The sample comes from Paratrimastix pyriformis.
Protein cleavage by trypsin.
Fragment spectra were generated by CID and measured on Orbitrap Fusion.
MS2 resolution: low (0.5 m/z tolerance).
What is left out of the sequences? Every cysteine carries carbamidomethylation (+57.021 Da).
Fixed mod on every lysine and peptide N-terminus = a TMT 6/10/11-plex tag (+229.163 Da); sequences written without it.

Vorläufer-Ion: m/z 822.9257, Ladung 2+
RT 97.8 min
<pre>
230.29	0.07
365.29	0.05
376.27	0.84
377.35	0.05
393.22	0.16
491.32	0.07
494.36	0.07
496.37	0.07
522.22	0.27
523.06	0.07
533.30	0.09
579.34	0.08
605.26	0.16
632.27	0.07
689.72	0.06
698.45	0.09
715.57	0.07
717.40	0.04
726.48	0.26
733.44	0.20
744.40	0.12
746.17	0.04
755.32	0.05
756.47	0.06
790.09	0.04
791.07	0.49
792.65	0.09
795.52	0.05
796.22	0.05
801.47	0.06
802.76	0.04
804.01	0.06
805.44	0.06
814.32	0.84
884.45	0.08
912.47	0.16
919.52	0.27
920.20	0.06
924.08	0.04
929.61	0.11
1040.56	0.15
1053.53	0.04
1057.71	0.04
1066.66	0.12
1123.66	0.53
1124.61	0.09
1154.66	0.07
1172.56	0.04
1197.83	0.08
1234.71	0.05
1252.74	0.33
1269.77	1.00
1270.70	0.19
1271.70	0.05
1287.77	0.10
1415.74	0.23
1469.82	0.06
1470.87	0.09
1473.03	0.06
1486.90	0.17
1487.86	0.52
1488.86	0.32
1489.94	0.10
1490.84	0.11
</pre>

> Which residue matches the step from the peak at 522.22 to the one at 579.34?
The interval measures 57.12 and matches glycine (G), residue mass 57.02.

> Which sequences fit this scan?
YEGFWQNDK
Chance of being right: 99%
Runners-up: none in contention

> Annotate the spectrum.
365.29	a1
376.27	y1
377.35	y1 iso1
393.22	b1
491.32	y2
494.36	a2
522.22	b2
523.06	b2 iso1
579.34	b3
605.26	y3
698.45	a4
715.57	y4-H2O
726.48	b4
733.44	y4
814.32	parent-H2O++
884.45	a5
912.47	b5
919.52	y5
1040.56	b6
1066.66	y6
1123.66	y7
1124.61	y7 iso1
1154.66	b7
1234.71	y8-H2O
1252.74	y8
1269.77	b8
1270.70	b8 iso1

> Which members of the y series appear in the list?
y1, y2, y3, y4, y5, y6, y7 and y8.

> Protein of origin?
Phosphatidylinositol-4-phosphate 5-kinase (PAPYR_4355, A0ABQ8UMC9), residues 274 to 282.

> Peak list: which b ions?
b1, b2, b3, b4, b5, b6, b7 and b8.

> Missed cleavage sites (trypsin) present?
Missed sites: 0.